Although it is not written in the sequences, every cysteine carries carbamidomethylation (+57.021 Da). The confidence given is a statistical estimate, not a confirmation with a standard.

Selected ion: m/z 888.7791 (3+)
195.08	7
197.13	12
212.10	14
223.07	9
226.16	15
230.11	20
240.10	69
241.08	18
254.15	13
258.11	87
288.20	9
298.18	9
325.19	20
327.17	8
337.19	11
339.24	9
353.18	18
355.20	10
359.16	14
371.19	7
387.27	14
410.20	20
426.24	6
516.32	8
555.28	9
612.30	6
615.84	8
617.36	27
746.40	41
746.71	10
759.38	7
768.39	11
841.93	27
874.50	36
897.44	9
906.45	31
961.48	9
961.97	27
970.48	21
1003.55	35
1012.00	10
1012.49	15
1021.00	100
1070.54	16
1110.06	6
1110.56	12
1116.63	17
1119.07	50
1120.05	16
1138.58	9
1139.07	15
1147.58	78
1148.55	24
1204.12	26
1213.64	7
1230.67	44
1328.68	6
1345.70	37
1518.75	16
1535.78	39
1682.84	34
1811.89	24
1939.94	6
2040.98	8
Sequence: EQIGPVTQEFW[Trp->Kynurenin]DNLEKETEVLR (strong, 90%)
Chemical formula: C117H182N30O41
Calculated mass: 2663.3079 Da
Matched intensity: 88%
Cleavages seen: 19 of 21
Precursor neutral mass: 2663.315 Da
Matched peaks:
288.20: y2
387.27: y3
516.32: y4
617.36: y5
746.40: y6
874.50: y7
1003.55: y8
1116.63: y9
1230.67: y10
615.84: y10++
1345.70: y11
1535.78: y12
768.39: y12++
1682.84: y13
841.93: y13++
1811.89: y14
906.45: y14++
1939.94: y15
970.48: y15++
2040.98: y16
1021.00: y16++
1070.54: y17++
1119.07: y18++
1147.58: y19++
1204.12: y20++
258.11: b2
371.19: b3
1213.64: y10-NH3
1328.68: y11-NH3
1518.75: y12-NH3
897.44: y14-H2O++
961.48: y15-H2O++
961.97: y15-NH3++
1012.00: y16-H2O++
1012.49: y16-NH3++
1110.06: y18-H2O++
1110.56: y18-NH3++
1138.58: y19-H2O++
1139.07: y19-NH3++
240.10: b2-H2O
241.08: b2-NH3
353.18: b3-H2O
410.20: b4-H2O
230.11: a2
197.13: int. PV
254.15: int. GPV
298.18: int. PVT
355.20: int. GPVT
359.16: int. TQE
426.24: int. PVTQ
555.28: int. PVTQE

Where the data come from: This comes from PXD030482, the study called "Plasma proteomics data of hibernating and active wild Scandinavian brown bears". The sample under study is from Ursus arctos arctos. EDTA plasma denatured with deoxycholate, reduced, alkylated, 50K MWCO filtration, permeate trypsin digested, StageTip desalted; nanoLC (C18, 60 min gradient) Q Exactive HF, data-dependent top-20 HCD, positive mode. Recorded for this sample: material: blood plasma (EDTA); extract: 50K MWCO filter permeate. Protease used: trypsin. Acquisition: HCD on Q Exactive HF.